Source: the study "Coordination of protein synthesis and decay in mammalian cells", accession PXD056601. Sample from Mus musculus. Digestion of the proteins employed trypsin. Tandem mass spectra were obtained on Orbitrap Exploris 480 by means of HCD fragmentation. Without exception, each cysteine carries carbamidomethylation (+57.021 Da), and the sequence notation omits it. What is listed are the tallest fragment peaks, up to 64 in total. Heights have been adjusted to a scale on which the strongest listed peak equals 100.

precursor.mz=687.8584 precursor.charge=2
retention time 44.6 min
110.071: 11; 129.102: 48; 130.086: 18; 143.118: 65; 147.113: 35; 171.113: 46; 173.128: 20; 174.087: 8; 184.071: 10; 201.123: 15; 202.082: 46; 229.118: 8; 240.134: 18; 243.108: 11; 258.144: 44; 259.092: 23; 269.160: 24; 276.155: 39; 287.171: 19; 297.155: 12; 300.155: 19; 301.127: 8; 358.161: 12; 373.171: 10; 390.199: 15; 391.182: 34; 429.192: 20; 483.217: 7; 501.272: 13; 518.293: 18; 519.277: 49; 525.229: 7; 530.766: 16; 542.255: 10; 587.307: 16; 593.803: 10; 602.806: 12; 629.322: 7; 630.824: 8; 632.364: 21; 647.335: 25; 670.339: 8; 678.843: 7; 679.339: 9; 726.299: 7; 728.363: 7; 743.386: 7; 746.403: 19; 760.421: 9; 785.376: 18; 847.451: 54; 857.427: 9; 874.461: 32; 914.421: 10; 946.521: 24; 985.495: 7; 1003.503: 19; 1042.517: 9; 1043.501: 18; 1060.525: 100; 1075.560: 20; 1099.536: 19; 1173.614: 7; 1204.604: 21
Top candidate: AVEEVTVEKNEK - near certain, 99%
Calculated monoisotopic mass: 1373.7038 Da | Precursor error: -1.1 ppm | Matched intensity: 49% | Bond coverage: 10 of 11 | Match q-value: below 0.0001 | Protein: Tight junction protein 1 (Tjp1, P39447) | Organism: Mus musculus | Neutral mass: 1373.702 Da | Residues the ladder does not order: A1-V2
What each peak is:
a2: 143.118
y7: 847.451
y1-H2O: 129.102
b2: 171.113
y2-H2O: 258.144
y2: 276.155
y1: 147.113
y5: 647.335
y8: 946.521
internal-EE: 259.092
y10: 1204.604
internal-VT-CO: 173.128
y9: 1075.560
b3: 300.155
y6: 746.403
y4: 518.293
y1-NH3: 130.086
y3: 390.199
internal-VT: 201.123
y10++: 602.806
internal-VEE: 358.161
y10-H2O++: 593.803
y3-NH3: 373.171
p-NH3++: 679.339
b8: 857.427
internal-VE: 229.118
Likely interfering peptide: GGSLGENQIKDEK, 2+, precursor 687.84. Ions: b3 202.082, y3 391.182, y4 519.277, y5 632.364, y6 760.421, y7 874.461, y8 1003.503, y9 1060.525, b11 1099.536, y10 1173.614